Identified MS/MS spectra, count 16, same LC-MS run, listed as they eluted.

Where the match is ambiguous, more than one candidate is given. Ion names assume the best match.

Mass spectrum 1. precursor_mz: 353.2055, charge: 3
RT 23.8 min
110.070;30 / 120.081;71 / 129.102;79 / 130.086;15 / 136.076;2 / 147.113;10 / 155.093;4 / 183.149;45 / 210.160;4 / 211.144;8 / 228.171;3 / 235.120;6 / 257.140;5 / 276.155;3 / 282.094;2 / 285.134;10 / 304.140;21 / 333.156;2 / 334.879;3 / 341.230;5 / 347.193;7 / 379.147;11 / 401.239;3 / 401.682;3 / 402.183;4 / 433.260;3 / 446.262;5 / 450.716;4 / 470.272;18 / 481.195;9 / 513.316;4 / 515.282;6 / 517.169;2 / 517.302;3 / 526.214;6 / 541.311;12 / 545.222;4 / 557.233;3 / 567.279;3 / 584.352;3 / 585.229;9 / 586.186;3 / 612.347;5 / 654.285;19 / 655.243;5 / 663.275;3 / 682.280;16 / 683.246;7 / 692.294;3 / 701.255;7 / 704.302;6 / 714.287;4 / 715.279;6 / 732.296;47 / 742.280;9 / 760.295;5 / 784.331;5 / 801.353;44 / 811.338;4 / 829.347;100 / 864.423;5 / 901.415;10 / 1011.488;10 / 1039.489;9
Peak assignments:
129.102,y1-H2O
130.086,y1-NH3
147.113,y1
276.155,y2
341.230,b3
347.193,y3
446.262,y4
470.272,b4
513.316,a5
517.302,y5
541.311,b5
584.352,a6
612.347,b6
Match: RLAEAAVAEK - good, 90%
Molecular formula: C45H80N14O15
Bonds covered: 7 of 9

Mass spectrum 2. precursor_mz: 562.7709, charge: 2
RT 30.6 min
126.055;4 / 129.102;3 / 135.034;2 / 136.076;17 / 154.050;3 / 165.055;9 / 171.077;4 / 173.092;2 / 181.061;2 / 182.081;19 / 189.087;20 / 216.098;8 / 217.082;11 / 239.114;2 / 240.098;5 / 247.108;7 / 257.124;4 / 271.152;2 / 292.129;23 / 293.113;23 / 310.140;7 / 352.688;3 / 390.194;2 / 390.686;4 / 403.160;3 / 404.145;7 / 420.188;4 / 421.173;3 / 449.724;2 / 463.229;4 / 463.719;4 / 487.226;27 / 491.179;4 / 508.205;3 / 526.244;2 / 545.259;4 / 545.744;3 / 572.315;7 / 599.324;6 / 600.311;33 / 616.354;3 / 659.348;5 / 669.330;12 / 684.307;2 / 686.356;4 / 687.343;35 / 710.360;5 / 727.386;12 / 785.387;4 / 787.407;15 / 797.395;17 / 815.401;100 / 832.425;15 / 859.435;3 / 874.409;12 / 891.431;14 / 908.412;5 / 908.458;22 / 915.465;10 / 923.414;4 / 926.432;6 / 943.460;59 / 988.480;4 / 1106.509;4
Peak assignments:
136.076,imm Y
182.081,y1
189.087,a2
216.098,int(SQ)
217.082,b2
257.124,int(QQ)
271.152,int(NR)
292.129,y2-H2O
293.113,y2-NH3
310.140,y2
420.188,y3-H2O
421.173,y3-NH3
463.229,b8-H2O(2+)
463.719,b8-NH3(2+)
487.226,b4
508.205,y4-NH3
572.315,a5
600.311,b5
659.348,a6
669.330,b6-H2O
687.343,b6
787.407,a7
797.395,b7-H2O
815.401,b7
891.431,y7-NH3
908.458,y7
915.465,a8
926.432,b8-NH3
943.460,b8
Match: SENRISQQY - firm, 99%
Molecular formula: C46H73N15O18
Bonds covered: 6 of 8

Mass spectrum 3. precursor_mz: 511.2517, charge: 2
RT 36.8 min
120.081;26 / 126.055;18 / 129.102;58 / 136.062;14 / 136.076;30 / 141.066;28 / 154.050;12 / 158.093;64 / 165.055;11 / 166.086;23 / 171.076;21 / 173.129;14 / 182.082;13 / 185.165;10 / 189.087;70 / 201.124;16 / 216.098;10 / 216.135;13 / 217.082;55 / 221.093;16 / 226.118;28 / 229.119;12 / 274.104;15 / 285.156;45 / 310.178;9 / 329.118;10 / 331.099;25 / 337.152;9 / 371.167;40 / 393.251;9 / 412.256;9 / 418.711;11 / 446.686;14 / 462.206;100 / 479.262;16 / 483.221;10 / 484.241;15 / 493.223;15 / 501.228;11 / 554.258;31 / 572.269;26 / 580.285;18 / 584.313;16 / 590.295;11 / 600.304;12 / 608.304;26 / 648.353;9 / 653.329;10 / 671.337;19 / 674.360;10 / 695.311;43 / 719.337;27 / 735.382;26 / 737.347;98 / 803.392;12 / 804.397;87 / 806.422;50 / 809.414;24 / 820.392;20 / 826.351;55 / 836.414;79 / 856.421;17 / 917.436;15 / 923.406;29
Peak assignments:
120.081,imm F
158.093,a2
166.086,y1
285.156,b3
418.711,y7(2+)
479.262,y4
501.228,int(EENK)
590.295,y5-H2O
608.304,y5
719.337,y6-H2O
737.347,y6
836.414,y7
856.421,b8
Match: NAVEENKAF - firm, 99%
Molecular formula: C44H68N12O16
Bonds covered: 5 of 8

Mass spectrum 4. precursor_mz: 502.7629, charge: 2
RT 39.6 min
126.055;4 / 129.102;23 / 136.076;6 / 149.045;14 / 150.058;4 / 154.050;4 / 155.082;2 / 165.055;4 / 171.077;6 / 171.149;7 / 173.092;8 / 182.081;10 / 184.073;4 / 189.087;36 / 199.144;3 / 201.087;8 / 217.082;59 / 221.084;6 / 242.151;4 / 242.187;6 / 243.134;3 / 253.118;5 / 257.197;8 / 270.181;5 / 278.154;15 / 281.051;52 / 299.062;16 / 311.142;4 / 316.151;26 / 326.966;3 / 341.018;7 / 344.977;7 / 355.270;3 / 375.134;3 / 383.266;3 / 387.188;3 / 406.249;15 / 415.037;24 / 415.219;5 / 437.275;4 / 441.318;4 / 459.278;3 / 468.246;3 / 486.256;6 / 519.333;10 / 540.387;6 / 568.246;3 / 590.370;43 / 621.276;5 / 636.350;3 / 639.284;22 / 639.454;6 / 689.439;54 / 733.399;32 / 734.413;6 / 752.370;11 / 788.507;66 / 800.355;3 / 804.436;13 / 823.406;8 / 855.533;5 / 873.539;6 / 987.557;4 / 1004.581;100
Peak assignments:
136.076,imm Y
173.092,a2
182.081,y1
201.087,b2
636.350,y5
733.399,y6
804.436,y7
Match: AEAPLRGQY - good, 90%
Molecular formula: C44H69N13O14
Bonds covered: 4 of 8
Probably co-isolated: SEVVAIKKM, 2+, precursor 502.80. Ions: y1 150.058, b2 217.082, y2 278.154, b3 316.151, y3 406.249, b4 415.219, b5 486.256, y4 519.333, y5 590.370, y6 689.439, y7 788.507, b8 855.533

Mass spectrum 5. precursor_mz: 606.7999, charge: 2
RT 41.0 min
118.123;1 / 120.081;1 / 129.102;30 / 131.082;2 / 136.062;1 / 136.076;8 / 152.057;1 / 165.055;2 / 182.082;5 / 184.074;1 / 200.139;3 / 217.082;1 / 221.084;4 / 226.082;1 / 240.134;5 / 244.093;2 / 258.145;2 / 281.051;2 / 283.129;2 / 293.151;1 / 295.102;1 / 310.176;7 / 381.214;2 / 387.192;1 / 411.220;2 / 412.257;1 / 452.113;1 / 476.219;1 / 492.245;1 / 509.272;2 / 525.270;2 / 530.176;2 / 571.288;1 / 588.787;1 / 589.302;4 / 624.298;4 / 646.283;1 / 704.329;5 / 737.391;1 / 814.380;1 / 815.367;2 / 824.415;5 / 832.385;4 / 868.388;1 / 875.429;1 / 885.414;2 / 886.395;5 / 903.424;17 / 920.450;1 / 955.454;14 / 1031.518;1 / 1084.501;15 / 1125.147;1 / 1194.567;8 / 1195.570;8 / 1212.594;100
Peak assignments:
136.076,imm Y
182.082,y1
240.134,b2-H2O
258.145,b2
293.151,y2-NH3
310.176,y2
381.214,y3
476.219,b4
492.245,y4-NH3
509.272,y4
571.288,b5-H2O
589.302,b5
624.298,y5
704.329,b6
737.391,y6
814.380,b7-H2O
815.367,b7-NH3
824.415,y7
832.385,b7
875.429,a8
885.414,b8-H2O
886.395,b8-NH3
903.424,b8
955.454,y8
1031.518,b9
1084.501,y9
1212.594,prec
Match: KEMSIDQAKY - firm, 99%
Molecular formula: C52H85N13O18S
Bonds covered: 9 of 9

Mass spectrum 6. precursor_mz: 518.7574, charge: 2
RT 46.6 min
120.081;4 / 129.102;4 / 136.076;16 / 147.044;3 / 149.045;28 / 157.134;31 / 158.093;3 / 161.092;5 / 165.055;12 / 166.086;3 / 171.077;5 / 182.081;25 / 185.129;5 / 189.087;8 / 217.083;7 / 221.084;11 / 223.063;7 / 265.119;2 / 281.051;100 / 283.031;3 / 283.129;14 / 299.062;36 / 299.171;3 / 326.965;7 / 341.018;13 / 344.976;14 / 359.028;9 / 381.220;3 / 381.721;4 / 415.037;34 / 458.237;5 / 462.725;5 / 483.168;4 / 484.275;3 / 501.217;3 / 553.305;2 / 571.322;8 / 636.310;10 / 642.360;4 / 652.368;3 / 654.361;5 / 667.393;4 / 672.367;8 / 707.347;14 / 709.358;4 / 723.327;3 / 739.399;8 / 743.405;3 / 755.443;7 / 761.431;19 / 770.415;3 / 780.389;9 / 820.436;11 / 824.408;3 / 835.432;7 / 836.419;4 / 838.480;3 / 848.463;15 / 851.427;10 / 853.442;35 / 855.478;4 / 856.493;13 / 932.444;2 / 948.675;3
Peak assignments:
120.081,imm F
166.086,y1
189.087,a2
217.083,b2
636.310,y5
707.347,y6
820.436,y7
932.444,y8-NH3
Match: SELAGEQRF - good, 90%
Molecular formula: C44H69N13O16
Bonds covered: 4 of 8
Probably co-isolated: AINSKQLTY, 2+, precursor 519.29. Ions: y1 182.081, b2 185.129, y2 283.129, b3 299.171, b6 642.360, y5 652.368, y6 739.399, b7 755.443, y7 853.442, b8 856.493

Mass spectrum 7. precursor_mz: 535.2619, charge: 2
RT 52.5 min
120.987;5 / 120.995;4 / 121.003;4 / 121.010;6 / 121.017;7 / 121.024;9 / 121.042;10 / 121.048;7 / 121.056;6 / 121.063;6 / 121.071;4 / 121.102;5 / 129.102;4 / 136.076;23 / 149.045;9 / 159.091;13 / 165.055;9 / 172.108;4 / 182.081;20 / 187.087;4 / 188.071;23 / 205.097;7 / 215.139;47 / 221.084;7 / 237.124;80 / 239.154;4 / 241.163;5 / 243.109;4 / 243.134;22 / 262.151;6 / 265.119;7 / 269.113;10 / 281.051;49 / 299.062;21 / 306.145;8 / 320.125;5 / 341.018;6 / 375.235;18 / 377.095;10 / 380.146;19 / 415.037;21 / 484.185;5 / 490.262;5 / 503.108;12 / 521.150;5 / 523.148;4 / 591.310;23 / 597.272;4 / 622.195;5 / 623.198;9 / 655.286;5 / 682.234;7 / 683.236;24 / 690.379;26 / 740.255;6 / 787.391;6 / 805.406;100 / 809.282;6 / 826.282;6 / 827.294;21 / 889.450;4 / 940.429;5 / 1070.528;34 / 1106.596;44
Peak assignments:
136.076,imm Y
237.124,a2
265.119,b2
375.235,y3
380.146,b3
490.262,y4
591.310,y5
690.379,y6
787.391,y7-H2O
805.406,y7
Match: TYDVTDSRI - firm, 99%
Molecular formula: C45H72N12O18
Bonds covered: 5 of 8

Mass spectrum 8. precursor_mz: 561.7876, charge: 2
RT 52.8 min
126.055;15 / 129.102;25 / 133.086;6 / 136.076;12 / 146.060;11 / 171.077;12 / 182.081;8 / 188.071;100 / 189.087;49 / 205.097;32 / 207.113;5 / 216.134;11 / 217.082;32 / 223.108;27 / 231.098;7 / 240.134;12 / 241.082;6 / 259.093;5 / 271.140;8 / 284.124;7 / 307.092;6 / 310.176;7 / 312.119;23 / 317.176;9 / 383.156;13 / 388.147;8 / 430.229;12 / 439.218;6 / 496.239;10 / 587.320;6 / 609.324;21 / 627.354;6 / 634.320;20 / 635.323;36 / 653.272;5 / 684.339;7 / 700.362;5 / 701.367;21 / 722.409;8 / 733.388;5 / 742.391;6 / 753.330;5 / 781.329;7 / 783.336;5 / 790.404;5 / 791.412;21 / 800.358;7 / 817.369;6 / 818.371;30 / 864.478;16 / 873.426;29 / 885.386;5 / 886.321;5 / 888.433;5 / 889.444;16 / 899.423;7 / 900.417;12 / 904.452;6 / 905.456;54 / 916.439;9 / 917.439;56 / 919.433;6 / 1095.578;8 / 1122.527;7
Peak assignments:
136.076,imm Y
182.081,y1
231.098,a2
241.082,b2-H2O
259.093,b2
310.176,y2
312.119,b3-H2O
383.156,b4-H2O
439.218,y3
496.239,b5-H2O
609.324,y5
722.409,y6
864.478,y8
Match: EEAAIAVEKY - good, 90%
Molecular formula: C50H79N11O18
Bonds covered: 6 of 9
Probably co-isolated: SENGVSKDVW, 2+, precursor 560.77. Ions: y1 205.097, b2 217.082, b4 388.147, y5 634.320, y6 733.388, y7 790.404, b8 817.369, y8 904.452, b9 916.439

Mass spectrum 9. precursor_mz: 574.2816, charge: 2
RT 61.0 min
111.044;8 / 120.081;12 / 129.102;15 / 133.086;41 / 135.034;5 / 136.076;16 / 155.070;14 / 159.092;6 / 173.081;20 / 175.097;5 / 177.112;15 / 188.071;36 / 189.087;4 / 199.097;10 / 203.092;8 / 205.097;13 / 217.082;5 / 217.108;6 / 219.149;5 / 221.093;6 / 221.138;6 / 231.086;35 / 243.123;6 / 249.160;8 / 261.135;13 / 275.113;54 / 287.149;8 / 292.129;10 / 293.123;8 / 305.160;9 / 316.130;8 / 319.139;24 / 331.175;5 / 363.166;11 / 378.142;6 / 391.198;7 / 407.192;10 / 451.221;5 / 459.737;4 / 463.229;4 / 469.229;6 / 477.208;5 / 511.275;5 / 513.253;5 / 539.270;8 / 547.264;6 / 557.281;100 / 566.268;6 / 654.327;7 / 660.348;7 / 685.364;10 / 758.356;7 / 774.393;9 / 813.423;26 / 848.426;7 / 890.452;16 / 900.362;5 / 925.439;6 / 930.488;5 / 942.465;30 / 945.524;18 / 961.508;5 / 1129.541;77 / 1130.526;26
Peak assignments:
120.081,imm F
159.092,imm W
205.097,y1
292.129,y2
378.142,b3-NH3
463.229,b8-H2O(2+)
477.208,b4-NH3
654.327,y5
890.452,y7
925.439,b8-H2O
Match: QEHVKSFSW - good, 90%
Molecular formula: C53H74N14O15
Bonds covered: 4 of 8

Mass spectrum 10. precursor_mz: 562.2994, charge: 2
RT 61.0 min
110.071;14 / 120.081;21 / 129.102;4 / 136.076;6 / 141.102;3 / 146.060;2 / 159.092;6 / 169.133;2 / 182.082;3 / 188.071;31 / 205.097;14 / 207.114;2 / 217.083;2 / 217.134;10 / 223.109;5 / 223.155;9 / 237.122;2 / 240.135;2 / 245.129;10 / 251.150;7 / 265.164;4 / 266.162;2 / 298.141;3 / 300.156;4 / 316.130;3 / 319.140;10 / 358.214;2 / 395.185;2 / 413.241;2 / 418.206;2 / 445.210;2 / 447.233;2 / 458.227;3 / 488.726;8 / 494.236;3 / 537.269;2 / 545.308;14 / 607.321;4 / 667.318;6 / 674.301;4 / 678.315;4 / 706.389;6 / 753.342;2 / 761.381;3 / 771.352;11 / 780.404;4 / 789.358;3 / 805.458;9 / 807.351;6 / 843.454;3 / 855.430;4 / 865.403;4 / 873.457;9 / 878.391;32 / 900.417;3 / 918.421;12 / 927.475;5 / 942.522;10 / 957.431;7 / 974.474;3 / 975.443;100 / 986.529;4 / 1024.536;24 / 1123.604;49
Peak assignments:
110.071,imm H
136.076,imm Y
182.082,y1
223.155,a2
251.150,b2
319.140,y2
418.206,y3
494.236,b4
607.321,b5
706.389,b6
805.458,b7
855.430,y7-H2O
873.457,y7
942.522,b8
986.529,y8
Match: HIQDIVVHY - firm, 99%
Molecular formula: C52H78N14O14
Bonds covered: 7 of 8
Probably co-isolated: FPAEKESEW, 2+, precursor 561.76. Ions: y1 205.097, b2 245.129, b4 445.210, y5 678.315, y6 807.351, y7 878.391, b8 918.421, y8 975.443

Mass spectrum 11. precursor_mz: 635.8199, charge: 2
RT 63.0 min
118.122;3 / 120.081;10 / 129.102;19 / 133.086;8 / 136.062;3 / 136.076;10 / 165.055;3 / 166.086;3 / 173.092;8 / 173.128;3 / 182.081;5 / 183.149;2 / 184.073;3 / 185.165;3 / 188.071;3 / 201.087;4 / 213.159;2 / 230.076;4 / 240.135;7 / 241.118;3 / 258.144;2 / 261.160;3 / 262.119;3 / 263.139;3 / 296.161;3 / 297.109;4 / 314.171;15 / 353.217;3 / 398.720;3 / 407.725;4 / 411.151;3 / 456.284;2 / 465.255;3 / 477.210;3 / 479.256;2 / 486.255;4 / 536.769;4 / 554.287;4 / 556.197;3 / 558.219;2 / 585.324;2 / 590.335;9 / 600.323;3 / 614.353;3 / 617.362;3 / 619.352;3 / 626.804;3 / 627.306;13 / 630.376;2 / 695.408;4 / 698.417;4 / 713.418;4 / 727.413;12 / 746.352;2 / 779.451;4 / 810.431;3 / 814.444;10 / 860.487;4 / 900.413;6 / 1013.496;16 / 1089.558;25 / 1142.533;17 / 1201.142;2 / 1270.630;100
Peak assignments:
120.081,imm F
136.076,imm Y
182.081,y1
240.135,b2-H2O
241.118,b2-NH3
258.144,b2
297.109,y2
353.217,b3-H2O
411.151,y3
456.284,int(LDKV)
479.256,b8-NH3(2+)
486.255,b4
536.769,b9-NH3(2+)
558.219,y4
614.353,b5
627.306,prec-NH3(2+)
695.408,b6-H2O
713.418,b6
860.487,b7
900.413,y7
1013.496,y8
1089.558,b9
1142.533,y9
1270.630,prec
Match: KELDKVFNDY - firm, 99%
Molecular formula: C58H87N13O19
Bonds covered: 9 of 9

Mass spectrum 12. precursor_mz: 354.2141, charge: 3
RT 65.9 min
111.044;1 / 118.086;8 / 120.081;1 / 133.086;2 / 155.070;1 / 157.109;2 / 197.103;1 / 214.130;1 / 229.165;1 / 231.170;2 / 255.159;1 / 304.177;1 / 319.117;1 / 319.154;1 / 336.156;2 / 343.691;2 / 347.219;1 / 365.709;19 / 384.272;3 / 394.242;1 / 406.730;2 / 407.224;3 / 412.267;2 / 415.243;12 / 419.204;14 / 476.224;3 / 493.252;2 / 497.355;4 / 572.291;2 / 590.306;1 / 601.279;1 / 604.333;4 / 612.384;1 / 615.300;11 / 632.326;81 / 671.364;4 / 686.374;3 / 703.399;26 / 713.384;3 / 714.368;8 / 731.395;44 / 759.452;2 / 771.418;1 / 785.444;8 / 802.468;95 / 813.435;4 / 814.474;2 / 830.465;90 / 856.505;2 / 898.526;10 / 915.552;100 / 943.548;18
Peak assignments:
118.086,y1
120.081,imm F
214.130,int(GR)
231.170,y2
304.177,b2
406.730,b7-H2O(2+)
407.224,b7-NH3(2+)
412.267,int(GRVV)
419.204,b3
476.224,b4
604.333,a5
615.300,b5-NH3
632.326,b5
703.399,a6
713.384,b6-H2O
714.368,b6-NH3
731.395,b6
802.468,a7
813.435,b7-NH3
830.465,b7
915.552,a8
943.548,b8
Match: RFDGRVVLV - firm, 99%
Molecular formula: C48H81N15O12
Bonds covered: 7 of 8

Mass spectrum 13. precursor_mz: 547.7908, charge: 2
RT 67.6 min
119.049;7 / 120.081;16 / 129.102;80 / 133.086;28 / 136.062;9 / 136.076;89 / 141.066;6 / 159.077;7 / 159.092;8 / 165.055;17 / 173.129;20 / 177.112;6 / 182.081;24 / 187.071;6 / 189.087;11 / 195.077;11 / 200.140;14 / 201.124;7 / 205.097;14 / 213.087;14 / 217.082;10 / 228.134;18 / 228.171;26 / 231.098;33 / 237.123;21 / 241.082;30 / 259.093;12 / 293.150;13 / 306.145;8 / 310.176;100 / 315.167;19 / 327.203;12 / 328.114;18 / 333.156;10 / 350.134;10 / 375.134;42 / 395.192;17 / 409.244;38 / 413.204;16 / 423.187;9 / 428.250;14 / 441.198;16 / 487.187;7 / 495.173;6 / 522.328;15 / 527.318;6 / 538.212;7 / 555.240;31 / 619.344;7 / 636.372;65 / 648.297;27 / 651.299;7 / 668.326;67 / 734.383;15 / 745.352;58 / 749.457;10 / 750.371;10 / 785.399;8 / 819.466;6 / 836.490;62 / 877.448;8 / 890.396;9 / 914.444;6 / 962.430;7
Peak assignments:
136.076,imm Y
173.129,int(SL-CO)
182.081,y1
189.087,int(ES-CO)
200.140,int(LN-CO)
201.124,int(SL)
217.082,int(ES)
228.134,int(LN)
228.171,int(VK)
231.098,a2
241.082,b2-H2O
259.093,b2
293.150,y2-NH3
310.176,y2
315.167,int(SLN)
327.203,int(NIV)
328.114,b3-H2O
409.244,y3
428.250,int(SLNI)
441.198,b4-H2O
522.328,y4
555.240,b5-H2O
619.344,y5-NH3
636.372,y5
668.326,b6-H2O
749.457,y6
785.399,b7
819.466,y7-NH3
836.490,y7
Match: EESLNIVKY - firm, 99%
Molecular formula: C49H79N11O17
Bonds covered: 7 of 8

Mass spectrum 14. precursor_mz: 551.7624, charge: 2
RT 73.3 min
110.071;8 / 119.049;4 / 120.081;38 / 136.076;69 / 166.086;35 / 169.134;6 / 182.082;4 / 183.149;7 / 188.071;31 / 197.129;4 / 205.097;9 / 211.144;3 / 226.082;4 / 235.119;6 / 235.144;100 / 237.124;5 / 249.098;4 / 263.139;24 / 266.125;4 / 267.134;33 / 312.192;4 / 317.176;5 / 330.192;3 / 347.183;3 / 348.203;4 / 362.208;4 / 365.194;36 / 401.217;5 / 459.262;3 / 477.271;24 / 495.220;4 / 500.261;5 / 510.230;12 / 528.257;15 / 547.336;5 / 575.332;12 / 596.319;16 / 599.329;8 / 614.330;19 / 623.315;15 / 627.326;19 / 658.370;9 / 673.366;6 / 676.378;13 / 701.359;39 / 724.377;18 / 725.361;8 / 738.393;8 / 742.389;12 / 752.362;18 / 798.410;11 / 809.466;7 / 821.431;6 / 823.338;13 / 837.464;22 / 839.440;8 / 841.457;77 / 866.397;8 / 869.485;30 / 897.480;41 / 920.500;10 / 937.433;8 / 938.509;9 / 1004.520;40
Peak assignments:
110.071,imm H
120.081,imm F
166.086,y1
237.124,y2
510.230,b5
623.315,b6
752.362,b7
866.397,b8
937.433,b9
Match: HASDVLENAF - good, 90%
Molecular formula: C48H71N13O17
Bonds covered: 5 of 9
Probably co-isolated: VYVQHPITF, 2+, precursor 552.30. Ions: b2 263.139, y2 267.134, b3 362.208, y4 477.271, y5 614.330, b5 627.326, b6 724.377, y6 742.389, b7 837.464, y7 841.457, b8 938.509, y8 1004.520

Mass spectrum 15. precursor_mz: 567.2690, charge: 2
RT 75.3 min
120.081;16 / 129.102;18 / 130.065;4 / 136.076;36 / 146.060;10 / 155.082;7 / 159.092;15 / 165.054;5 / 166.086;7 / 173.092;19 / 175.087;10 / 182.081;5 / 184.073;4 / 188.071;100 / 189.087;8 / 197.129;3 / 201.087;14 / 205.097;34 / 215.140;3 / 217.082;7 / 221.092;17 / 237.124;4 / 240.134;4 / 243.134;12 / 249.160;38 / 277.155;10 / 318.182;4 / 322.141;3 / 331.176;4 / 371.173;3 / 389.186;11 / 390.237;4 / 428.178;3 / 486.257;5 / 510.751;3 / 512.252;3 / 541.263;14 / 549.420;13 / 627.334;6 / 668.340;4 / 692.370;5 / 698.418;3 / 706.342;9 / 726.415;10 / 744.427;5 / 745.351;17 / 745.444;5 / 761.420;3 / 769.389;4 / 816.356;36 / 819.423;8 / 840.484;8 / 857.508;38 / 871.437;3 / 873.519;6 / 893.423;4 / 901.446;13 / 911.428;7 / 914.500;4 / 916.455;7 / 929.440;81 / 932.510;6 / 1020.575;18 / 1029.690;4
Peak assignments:
159.092,imm W
205.097,y1
240.134,b2-H2O
318.182,y2
371.173,b3-H2O
389.186,b3
428.178,int(PDTGG)
541.263,int(PDTGGL)
745.351,y7
816.356,b8
901.446,a9
911.428,b9-H2O
929.440,b9
Match: KEMPDTGGLW - good, 90%
Molecular formula: C50H76N12O16S
Bonds covered: 3 of 9

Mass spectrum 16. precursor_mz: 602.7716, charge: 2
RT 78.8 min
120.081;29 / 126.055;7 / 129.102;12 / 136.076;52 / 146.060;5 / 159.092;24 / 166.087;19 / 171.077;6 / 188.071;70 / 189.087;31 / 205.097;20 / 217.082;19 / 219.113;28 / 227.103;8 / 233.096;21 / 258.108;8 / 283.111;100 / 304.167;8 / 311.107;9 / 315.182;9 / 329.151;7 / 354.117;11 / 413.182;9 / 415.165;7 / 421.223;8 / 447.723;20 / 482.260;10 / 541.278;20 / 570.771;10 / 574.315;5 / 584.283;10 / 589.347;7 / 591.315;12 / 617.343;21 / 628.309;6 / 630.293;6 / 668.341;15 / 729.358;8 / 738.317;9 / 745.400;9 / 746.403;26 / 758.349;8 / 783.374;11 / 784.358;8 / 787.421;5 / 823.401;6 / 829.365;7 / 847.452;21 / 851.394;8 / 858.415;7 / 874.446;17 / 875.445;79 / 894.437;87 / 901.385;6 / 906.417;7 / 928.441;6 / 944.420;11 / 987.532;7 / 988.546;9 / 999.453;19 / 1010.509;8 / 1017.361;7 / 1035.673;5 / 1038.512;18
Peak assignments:
120.081,imm F
136.076,imm Y
159.092,imm W
166.087,y1
283.111,a2
311.107,b2
413.182,int(PEW)
447.723,y7(2+)
482.260,y4
541.278,int(PEWK)
570.771,prec-CH4SO(2+)
628.309,int(PEWKS)
668.341,y5
729.358,int(PEWKST)
894.437,y7
Match: M(ox)YPEWKSTF - firm, 99%
Molecular formula: C57H77N11O16S
Bonds covered: 4 of 8

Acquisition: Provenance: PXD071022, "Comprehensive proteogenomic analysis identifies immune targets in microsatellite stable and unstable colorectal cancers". The sample is from Homo sapiens. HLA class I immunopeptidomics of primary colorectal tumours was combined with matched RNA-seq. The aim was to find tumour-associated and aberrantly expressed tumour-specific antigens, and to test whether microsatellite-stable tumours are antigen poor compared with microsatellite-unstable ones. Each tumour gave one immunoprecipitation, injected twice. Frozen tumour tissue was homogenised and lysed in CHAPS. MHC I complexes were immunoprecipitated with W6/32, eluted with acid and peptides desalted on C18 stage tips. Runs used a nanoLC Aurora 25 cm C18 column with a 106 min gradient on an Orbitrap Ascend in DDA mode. Sample details: material: primary tumor tissue (sigmoid colon); clinical group: colon adenocarcinoma; extract: HLA class I peptides (W6/32 immunoprecipitation). The peptides were analyzed without enzymatic digestion. Instrument: Orbitrap Ascend.